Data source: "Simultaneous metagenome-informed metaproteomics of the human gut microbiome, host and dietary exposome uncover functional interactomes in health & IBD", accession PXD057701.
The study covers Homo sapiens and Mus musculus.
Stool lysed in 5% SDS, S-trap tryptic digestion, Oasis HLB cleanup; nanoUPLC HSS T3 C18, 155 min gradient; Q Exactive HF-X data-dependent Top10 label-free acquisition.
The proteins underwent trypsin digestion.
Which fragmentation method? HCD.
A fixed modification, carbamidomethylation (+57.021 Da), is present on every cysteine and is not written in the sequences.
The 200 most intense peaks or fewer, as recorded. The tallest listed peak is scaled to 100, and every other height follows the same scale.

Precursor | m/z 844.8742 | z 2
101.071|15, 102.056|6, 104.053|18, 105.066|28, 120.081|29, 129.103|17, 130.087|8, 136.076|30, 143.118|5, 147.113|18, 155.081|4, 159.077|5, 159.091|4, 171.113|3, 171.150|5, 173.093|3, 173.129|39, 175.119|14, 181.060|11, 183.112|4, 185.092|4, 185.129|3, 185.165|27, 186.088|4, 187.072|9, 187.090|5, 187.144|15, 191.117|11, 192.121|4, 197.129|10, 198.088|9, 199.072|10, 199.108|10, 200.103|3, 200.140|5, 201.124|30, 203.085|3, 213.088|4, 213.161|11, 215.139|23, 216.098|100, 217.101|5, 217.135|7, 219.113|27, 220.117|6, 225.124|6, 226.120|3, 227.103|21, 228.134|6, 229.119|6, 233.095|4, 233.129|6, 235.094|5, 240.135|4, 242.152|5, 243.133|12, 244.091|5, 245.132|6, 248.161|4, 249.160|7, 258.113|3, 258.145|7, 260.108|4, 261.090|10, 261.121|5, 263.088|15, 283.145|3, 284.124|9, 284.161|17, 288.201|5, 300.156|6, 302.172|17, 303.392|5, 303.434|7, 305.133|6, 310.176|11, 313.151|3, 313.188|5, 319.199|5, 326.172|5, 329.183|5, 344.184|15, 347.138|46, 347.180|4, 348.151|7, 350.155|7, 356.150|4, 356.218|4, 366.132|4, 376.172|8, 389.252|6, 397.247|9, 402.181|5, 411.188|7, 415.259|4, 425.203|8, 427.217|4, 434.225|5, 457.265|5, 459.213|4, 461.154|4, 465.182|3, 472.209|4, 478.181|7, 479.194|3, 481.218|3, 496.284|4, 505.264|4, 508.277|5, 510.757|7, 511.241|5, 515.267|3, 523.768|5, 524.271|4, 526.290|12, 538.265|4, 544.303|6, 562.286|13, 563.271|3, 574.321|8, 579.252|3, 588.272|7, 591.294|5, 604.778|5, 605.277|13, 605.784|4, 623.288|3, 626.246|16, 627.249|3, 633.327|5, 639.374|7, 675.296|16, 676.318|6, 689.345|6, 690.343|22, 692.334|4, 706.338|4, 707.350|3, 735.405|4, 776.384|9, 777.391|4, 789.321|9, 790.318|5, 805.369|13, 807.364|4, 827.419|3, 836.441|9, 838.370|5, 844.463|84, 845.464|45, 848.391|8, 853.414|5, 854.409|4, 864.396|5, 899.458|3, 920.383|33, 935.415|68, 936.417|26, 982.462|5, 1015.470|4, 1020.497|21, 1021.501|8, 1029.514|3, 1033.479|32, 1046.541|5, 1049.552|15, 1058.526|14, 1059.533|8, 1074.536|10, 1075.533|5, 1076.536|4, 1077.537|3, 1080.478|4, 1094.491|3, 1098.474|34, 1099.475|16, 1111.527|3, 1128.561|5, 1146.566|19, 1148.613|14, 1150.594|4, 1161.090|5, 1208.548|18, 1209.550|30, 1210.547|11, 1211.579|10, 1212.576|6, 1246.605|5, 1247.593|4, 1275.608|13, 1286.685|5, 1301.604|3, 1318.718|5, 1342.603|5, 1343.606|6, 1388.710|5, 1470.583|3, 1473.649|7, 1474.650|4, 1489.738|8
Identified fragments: 147.113 is y1 +K, 310.176 is y2 +Y, 425.203 is y3 +D, 588.272 is y4 +Y, 675.296 is y5 +S, 838.370 is y6 +Y, 935.415 is y7 +P, 1098.474 is y8 +Y, 1211.579 is y9 +L, 1342.603 is y10 +M, 1473.649 is y11 +M, 216.098 is b2 +SQ, 347.138 is b3 +M, 478.181 is b4 +M, 129.103 is y1-18, 130.087 is y1-17, 459.213 is y7-18^2, 1080.478 is y8-18, 198.088 is b2-18, 199.072 is b2-17, 461.154 is b4-17, 366.132 is internal SYD, 376.172 is internal MML, 626.246 is internal PYSYD, 101.071 is imm(Q), 104.053 is imm(M), 136.076 is imm(Y), 217.101 is b2 M+1, 627.249 is internal PYSYD M+1, 936.417 is y7 M+1, 1099.475 is y8 M+1, 1212.576 is y9 M+1, 1343.606 is y10 M+1, 1474.650 is y11 M+1
Ranking:
  SQMMLYPYSYDYK - 0.99
PTMs: none
Calculated monoisotopic mass: 1687.7262 Da
Intensity explained: 28%
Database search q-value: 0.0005
Source protein: Carboxypeptidase B (Cpb1, B2RS76)
Protein positions: 305-317
Organism: Mus musculus
Measured neutral mass: 1687.734 Da
Peptide ends: one end was not made by the enzyme
Order not fixed by the main ion series: S1-Q2